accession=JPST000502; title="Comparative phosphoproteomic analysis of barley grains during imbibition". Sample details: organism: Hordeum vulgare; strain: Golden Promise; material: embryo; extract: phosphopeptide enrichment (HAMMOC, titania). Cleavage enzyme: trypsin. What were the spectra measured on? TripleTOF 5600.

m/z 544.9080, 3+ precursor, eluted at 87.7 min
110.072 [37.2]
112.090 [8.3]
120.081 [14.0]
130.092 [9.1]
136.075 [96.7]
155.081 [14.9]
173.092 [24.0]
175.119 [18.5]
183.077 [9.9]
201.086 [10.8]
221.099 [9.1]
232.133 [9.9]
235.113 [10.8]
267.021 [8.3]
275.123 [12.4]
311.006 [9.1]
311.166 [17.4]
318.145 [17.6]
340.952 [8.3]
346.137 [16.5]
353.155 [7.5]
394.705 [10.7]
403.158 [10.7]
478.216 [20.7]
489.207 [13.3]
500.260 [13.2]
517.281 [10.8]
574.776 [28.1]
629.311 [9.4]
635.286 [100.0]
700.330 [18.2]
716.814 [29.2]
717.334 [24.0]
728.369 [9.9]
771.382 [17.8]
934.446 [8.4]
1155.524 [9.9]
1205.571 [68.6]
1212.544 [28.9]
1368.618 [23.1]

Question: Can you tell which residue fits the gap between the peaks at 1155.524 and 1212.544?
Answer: Between the peaks lies a gap of 57.020, matching glycine (G), for which the residue mass is 57.021.

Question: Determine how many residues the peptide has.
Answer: It has 15 residues.

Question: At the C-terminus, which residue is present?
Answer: Arginine, i.e. R.

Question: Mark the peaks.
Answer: y1 +R = 175.119, y4 +EGR = 517.281, y7++ +AAE = 394.705, y10 +GM[Oxidation]Y = 1155.524, y11 +G = 1212.544, y12++ +G = 635.286, y13++ +Y = 716.814, y13+++ = 478.216, b2 +EA = 201.086, y4-NH3 = 500.260, y7-NH3 = 771.382, y8-NH3 = 934.446, y12-CH4SO = 1205.571, b2-H2O = 183.077, b3-H2O = 346.137, b4-H2O = 403.158, a2 = 173.092, Imm-Y = 136.075

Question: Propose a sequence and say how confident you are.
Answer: EAYGGGM[Oxidation]YAAEEGRR 99%